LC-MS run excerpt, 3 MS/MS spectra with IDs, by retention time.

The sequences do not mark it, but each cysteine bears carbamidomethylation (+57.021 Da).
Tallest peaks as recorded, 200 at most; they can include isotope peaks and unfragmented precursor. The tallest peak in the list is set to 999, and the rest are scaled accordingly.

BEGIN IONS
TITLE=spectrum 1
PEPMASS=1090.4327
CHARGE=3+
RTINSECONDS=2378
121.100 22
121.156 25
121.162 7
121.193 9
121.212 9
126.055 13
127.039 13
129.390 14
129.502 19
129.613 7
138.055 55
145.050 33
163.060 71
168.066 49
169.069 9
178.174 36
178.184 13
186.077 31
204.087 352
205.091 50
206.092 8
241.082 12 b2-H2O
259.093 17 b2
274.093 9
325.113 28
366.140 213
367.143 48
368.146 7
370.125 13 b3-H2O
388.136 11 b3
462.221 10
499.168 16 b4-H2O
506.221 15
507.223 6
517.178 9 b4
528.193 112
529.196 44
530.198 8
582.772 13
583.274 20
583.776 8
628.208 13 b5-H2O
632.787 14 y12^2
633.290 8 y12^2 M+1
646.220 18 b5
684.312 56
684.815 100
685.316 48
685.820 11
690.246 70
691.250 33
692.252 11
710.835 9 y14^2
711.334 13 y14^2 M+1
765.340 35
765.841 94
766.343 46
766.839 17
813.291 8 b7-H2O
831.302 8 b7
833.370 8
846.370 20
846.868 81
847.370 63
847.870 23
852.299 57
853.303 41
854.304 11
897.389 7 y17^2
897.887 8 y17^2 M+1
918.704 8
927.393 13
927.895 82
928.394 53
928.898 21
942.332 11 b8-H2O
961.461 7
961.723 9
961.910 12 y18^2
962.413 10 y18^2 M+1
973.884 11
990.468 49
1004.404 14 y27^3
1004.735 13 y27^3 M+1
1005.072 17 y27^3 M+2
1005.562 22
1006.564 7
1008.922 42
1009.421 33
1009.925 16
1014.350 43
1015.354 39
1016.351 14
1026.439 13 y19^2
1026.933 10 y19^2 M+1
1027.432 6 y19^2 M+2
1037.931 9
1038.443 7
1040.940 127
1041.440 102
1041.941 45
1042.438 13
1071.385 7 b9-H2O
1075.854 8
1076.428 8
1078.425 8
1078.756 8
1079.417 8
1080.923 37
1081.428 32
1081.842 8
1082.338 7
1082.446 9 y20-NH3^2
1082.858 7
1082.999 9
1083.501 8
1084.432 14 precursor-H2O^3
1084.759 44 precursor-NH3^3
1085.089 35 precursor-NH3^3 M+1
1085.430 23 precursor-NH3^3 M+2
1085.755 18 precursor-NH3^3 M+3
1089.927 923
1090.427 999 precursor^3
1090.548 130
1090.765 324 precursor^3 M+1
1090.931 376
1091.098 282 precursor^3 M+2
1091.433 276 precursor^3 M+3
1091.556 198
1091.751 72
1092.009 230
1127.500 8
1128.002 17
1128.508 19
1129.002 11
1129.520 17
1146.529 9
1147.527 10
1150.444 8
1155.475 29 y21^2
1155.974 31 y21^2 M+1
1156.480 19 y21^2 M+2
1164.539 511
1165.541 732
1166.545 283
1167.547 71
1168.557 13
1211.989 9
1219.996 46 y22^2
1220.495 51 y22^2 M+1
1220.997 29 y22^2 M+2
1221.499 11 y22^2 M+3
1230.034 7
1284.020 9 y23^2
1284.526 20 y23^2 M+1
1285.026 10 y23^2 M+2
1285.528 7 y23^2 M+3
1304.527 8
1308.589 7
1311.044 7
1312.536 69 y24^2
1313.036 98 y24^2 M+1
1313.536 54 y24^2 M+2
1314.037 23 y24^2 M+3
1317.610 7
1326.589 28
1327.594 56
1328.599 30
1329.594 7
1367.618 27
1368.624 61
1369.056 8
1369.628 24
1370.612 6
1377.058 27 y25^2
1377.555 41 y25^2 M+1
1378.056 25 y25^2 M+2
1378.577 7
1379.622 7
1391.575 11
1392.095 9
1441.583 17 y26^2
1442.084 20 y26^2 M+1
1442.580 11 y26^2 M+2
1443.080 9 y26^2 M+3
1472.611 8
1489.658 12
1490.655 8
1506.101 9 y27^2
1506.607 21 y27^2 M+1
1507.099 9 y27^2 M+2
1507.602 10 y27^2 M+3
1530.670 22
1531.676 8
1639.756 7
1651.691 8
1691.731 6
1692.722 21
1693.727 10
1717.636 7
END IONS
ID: EEEEEGQEEEEEEDEGVKSDQAEEGGSEK, 90%
Molecular formula: C127H193N33O68; Calculated mass: 3268.2659 Da; Mass error: +3.2 ppm; Neutral mass: 3268.276 Da

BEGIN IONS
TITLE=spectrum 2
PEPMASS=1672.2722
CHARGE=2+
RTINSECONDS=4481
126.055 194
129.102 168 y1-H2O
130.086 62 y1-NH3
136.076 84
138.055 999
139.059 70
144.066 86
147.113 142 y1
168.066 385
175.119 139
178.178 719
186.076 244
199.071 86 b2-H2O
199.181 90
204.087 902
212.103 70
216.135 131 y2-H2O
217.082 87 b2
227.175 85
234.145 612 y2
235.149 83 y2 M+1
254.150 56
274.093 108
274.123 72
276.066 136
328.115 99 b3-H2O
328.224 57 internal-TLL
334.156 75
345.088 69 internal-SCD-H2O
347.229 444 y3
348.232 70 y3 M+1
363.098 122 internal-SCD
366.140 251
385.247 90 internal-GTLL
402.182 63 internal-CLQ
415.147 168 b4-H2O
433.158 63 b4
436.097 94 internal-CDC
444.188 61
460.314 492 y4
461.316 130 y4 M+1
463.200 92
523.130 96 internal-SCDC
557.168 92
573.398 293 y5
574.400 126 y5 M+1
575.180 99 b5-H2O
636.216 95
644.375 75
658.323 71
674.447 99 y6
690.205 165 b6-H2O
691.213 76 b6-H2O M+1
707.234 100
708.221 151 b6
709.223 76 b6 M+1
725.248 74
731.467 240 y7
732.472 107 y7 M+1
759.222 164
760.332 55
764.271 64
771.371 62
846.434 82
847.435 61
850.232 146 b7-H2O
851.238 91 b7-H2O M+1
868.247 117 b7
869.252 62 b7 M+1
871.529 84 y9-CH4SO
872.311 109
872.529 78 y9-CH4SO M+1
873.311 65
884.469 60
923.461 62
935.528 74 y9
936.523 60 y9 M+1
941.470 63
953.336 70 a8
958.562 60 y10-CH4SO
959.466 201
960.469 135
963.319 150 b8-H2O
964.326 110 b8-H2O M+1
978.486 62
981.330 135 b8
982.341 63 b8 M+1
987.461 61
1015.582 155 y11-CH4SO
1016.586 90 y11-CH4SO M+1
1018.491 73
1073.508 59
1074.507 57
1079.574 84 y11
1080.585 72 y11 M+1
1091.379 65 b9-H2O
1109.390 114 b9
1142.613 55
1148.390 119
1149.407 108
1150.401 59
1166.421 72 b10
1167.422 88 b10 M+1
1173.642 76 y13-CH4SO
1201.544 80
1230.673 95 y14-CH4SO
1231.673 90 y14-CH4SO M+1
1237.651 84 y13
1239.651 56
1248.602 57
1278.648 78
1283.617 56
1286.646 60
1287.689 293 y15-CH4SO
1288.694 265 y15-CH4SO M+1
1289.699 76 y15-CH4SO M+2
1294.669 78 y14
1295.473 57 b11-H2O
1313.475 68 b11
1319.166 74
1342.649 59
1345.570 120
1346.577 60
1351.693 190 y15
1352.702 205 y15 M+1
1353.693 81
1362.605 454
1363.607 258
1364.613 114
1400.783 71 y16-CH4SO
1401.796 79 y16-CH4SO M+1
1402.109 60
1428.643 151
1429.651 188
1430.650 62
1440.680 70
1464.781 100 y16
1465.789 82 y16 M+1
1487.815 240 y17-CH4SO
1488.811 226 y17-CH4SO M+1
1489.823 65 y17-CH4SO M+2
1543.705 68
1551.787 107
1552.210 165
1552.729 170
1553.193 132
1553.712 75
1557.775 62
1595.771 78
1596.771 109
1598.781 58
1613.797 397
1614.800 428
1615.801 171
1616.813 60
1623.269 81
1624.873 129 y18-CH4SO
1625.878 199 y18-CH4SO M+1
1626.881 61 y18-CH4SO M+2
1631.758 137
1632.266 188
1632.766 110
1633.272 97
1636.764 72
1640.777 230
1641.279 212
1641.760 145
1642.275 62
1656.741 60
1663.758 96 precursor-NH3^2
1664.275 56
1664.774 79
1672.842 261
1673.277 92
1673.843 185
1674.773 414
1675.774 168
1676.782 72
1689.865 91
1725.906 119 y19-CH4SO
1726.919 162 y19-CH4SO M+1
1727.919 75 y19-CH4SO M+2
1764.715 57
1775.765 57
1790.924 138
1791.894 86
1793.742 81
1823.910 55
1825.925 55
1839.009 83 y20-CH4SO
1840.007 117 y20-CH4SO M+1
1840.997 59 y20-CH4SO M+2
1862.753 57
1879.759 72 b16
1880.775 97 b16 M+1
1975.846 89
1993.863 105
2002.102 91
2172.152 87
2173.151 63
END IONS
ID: ESESCDCLQGFQLTHSLGGGTGSGM(ox)GTLLISK, 99%
Molecular formula: C137H223N39O52S3; Calculated mass: 3342.5166 Da; Mass error: +3.9 ppm; Neutral mass: 3342.530 Da

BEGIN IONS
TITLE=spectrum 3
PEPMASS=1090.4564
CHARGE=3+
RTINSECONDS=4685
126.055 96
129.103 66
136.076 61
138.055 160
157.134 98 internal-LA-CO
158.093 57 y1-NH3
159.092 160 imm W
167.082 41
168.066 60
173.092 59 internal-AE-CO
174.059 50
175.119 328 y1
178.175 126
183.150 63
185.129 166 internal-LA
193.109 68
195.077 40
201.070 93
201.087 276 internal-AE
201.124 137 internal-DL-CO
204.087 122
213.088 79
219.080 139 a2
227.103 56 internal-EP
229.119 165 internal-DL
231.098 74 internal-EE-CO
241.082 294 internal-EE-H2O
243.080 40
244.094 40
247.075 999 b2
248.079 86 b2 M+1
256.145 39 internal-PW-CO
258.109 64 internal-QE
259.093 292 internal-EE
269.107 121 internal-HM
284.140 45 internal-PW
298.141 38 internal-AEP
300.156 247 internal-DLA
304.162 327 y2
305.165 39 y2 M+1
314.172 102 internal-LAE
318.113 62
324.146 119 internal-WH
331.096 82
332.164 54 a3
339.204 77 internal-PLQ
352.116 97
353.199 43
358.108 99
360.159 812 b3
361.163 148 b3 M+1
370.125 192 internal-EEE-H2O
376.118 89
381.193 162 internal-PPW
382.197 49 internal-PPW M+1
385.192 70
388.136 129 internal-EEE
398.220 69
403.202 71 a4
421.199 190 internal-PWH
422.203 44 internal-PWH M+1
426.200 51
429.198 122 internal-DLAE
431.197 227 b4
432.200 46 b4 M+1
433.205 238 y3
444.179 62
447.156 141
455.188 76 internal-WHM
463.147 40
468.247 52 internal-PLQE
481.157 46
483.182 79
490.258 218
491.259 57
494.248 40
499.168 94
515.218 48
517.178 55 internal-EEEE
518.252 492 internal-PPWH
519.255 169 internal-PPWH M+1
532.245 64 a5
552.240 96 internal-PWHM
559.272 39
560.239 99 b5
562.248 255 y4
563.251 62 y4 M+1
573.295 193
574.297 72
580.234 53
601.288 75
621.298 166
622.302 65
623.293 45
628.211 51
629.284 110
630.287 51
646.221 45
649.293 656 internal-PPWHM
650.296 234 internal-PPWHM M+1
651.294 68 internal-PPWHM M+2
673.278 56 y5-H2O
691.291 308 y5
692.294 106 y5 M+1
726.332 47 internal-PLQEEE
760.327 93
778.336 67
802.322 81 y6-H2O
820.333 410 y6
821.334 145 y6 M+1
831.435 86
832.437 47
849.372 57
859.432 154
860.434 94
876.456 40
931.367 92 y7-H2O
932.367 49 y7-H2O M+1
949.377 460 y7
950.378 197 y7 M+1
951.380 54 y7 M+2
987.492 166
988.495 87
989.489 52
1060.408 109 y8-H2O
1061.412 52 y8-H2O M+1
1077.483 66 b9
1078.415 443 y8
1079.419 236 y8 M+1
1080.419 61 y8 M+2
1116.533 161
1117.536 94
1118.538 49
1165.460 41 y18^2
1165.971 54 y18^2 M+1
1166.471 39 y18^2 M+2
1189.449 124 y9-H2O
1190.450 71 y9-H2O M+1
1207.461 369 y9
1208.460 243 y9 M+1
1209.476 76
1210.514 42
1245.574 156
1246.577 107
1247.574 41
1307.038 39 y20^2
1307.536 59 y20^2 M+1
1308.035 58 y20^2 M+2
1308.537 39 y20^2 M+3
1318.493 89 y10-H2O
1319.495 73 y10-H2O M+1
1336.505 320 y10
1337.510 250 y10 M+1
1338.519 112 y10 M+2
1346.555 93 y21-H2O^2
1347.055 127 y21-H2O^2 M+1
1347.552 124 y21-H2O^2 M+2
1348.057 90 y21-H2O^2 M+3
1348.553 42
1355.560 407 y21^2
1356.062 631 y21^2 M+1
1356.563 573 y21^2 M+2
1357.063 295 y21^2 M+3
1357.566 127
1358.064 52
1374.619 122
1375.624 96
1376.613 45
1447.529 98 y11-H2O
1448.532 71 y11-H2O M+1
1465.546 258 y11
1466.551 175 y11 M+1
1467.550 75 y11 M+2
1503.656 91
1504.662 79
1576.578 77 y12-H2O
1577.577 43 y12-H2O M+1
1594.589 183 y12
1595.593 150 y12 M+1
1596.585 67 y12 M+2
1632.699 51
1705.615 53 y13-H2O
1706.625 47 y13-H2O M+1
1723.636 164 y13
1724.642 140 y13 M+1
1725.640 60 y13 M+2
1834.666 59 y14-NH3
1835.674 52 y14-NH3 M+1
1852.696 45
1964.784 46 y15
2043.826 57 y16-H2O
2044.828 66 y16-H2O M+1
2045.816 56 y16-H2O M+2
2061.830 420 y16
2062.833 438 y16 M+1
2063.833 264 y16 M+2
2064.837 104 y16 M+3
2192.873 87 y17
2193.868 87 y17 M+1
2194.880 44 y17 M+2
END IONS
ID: MDLAEPPWHMPLQEEEEEEEEEEEER, 99%
Molecular formula: C137H201N33O56S2; Calculated mass: 3268.3336 Da; Mass error: +4.2 ppm; Neutral mass: 3268.347 Da

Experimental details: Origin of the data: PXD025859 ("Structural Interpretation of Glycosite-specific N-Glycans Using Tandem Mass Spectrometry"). Sample conditions: organism: Mus musculus; material: brain; treatment: hexosaminidase. The protease here was trypsin. Spectra were recorded on Orbitrap Fusion Lumos using HCD fragmentation.